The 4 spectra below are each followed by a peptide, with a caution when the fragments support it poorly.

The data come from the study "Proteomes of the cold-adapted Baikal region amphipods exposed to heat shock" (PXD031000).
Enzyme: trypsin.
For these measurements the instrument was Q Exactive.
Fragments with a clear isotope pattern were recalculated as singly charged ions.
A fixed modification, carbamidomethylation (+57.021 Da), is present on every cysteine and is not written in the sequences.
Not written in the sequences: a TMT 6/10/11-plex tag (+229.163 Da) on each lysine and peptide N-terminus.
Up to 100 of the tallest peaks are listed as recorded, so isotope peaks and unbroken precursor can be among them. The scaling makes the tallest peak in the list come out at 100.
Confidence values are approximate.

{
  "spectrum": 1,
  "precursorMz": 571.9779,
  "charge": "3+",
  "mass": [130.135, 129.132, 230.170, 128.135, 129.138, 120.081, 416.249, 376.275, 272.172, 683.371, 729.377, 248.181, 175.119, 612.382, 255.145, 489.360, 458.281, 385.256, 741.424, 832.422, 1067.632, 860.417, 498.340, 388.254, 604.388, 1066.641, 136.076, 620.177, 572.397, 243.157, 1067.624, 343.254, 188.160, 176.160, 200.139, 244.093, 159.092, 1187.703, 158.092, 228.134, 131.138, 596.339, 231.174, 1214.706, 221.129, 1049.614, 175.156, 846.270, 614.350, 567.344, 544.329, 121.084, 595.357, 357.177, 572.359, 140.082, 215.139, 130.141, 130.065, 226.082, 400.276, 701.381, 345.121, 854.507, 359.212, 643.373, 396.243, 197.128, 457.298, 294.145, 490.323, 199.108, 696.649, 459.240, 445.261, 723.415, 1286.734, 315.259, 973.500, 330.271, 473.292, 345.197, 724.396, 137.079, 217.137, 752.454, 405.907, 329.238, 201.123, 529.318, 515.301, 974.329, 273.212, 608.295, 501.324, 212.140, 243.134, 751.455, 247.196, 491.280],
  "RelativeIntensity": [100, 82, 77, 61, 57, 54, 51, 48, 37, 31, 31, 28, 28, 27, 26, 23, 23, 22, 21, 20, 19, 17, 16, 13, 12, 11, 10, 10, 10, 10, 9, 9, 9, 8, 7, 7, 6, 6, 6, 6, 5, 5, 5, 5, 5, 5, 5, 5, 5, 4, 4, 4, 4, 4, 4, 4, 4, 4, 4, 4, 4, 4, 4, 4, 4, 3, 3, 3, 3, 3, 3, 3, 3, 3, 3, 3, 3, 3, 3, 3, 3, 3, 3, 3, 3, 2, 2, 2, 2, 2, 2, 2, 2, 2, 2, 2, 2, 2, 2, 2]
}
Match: unknown

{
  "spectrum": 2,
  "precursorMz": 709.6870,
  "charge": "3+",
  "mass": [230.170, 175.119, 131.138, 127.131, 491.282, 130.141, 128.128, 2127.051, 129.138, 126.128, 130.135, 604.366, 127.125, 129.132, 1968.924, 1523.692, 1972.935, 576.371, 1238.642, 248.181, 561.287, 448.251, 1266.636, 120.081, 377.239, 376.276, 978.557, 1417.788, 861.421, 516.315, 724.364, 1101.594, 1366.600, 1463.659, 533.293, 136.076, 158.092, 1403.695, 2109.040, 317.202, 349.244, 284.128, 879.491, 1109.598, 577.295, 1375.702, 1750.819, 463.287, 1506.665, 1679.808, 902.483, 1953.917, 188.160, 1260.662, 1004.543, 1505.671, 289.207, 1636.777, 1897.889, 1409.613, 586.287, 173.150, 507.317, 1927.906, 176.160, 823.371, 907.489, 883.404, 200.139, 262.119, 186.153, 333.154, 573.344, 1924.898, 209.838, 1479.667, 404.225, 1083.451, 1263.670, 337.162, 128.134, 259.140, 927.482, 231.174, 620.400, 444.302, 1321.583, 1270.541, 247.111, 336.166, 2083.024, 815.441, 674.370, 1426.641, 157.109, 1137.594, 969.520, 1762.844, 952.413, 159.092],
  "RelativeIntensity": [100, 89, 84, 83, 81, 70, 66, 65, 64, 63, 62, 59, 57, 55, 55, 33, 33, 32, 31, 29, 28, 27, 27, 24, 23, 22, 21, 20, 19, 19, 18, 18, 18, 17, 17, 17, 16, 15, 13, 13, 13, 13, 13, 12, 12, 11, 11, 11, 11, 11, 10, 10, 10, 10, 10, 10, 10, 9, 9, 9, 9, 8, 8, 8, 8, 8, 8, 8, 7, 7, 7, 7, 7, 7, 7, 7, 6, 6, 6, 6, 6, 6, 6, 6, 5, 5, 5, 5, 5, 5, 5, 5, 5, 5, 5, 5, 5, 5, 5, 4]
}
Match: no peptide assigned

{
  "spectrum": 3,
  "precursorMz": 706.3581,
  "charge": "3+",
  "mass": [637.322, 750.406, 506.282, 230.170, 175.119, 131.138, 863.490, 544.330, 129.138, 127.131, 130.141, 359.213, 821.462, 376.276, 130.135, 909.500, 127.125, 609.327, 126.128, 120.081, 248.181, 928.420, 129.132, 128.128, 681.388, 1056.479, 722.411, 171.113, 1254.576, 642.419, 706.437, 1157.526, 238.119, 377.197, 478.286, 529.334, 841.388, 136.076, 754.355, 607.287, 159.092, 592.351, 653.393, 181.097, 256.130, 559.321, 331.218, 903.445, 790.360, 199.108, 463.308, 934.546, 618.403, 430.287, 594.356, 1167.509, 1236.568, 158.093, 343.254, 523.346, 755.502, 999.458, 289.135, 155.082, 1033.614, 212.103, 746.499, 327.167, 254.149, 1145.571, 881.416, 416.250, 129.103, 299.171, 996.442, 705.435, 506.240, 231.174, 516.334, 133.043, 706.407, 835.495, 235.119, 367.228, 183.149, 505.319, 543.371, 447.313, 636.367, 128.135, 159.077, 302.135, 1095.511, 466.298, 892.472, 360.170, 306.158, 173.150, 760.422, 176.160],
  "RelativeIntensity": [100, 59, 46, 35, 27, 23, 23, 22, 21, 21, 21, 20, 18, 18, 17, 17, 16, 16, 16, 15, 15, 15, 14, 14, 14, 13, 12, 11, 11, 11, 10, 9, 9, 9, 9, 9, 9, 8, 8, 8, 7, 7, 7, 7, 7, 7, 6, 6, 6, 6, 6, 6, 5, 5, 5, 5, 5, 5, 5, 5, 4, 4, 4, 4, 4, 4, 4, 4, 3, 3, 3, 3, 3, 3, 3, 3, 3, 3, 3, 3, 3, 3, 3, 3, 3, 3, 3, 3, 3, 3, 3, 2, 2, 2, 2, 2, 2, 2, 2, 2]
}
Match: EFMILPTGASSFTEAMR
Match confidence: secure, 99%
Other candidates: -
Annotation:
175.119 → y_1
306.158 → y_2
377.197 → y_3
506.240 → y_4
607.287 → y_5
754.355 → y_6
841.388 → y_7
928.420 → y_8
999.458 → y_9
1056.479 → y_10
1157.526 → y_11
1254.576 → y_12
359.213 → b_1
506.282 → b_2
637.322 → b_3
750.406 → b_4
863.490 → b_5
158.093 → y_1-NH3
289.135 → y_2-NH3
360.170 → y_3-NH3
1236.568 → y_12-H2O
331.218 → a_1
478.286 → a_2
609.327 → a_3
722.411 → a_4
835.495 → a_5
159.077 → int TG
171.113 → int PT-CO
181.097 → int PT-H2O
199.108 → int PT
238.119 → int PTG-H2O
256.130 → int PTG
302.135 → int TEA
327.167 → int PTGA
120.081 → Imm-F
230.170 → whole tag
126.128 → reporter ion
127.125 → reporter ion
127.131 → reporter ion
128.128 → reporter ion
128.135 → reporter ion
129.132 → reporter ion
129.138 → reporter ion
130.135 → reporter ion
130.141 → reporter ion
131.138 → reporter ion
231.174 → whole tag+i

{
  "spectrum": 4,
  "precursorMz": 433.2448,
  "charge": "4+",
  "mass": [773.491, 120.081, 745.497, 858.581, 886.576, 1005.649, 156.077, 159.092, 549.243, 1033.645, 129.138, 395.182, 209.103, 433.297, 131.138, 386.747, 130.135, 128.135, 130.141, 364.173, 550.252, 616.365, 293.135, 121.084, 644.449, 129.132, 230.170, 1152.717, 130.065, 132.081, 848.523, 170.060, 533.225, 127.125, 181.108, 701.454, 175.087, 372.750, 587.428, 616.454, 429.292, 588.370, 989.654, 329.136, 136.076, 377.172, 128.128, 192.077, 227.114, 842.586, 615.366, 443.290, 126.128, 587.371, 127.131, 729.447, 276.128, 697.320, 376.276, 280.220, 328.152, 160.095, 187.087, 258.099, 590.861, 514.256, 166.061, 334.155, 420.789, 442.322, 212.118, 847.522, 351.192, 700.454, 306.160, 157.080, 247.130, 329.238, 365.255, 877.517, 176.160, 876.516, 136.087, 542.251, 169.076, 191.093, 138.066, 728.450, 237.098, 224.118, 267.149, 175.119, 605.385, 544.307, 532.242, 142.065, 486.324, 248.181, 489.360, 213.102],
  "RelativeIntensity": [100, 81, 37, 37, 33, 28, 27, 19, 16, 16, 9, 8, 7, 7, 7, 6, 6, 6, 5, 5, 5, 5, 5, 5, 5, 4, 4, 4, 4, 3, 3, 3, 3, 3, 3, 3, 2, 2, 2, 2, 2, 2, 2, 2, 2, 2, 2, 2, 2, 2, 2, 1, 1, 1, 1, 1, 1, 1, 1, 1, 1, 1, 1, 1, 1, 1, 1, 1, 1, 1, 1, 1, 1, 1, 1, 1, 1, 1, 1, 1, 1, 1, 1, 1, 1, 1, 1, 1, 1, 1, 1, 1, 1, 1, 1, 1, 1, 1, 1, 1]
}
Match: KGELFFWAHH
Match confidence: secure, 99%
Other candidates: -
Annotation:
156.077 → y_1
293.135 → y_2
364.173 → y_3
697.320 → y_5
587.428 → b_1
644.449 → b_2
773.491 → b_3
886.576 → b_4
1033.645 → b_5
590.861 → b_6²⁺
138.066 → y_1-H2O
532.242 → y_4-H2O
616.454 → a_2
745.497 → a_3
858.581 → a_4
1005.649 → a_5
181.108 → int AH-CO
209.103 → int AH
306.160 → int FW-CO
334.155 → int FW
395.182 → int WAH
542.251 → int FWAH
120.081 → Imm-F
159.092 → Imm-W
230.170 → whole tag
126.128 → reporter ion
127.125 → reporter ion
127.131 → reporter ion
128.128 → reporter ion
128.135 → reporter ion
129.132 → reporter ion
129.138 → reporter ion
130.135 → reporter ion
130.141 → reporter ion
131.138 → reporter ion
121.084 → Imm-F+i
157.080 → y_1+i
160.095 → Imm-W+i